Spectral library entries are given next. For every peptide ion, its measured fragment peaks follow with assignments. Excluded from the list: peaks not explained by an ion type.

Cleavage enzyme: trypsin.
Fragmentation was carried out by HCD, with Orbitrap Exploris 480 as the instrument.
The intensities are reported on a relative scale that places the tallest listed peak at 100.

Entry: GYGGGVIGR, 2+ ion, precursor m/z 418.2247
[
mz 112.087 abund 1.02 <R-NH3 immonium>
mz 115.050 abund 1.05 <int GG>
mz 136.076 abund 51.27 <Y immonium>
mz 158.092 abund 2.28 <y1-NH3>
mz 175.119 abund 7.54 <y1>
mz 193.097 abund 81.98 <a2>
mz 214.119 abund 1.16 <int GGV>
mz 215.114 abund 2.66 <y2-NH3>
mz 221.092 abund 11.70 <b2>
mz 232.141 abund 6.05 <y2>
mz 271.141 abund 6.98 <int GGGV>
mz 278.114 abund 2.76 <b3>
mz 328.198 abund 3.32 <y3-NH3>
mz 345.225 abund 11.51 <y3>
mz 409.219 abund 4.97 <prec-H2O^2+>
mz 444.293 abund 3.83 <y4>
mz 501.314 abund 9.22 <y5>
mz 558.335 abund 14.77 <y6>
mz 598.330 abund 2.89 <y7-NH3>
mz 615.357 abund 100.00 <y7>
]
Certainty: confident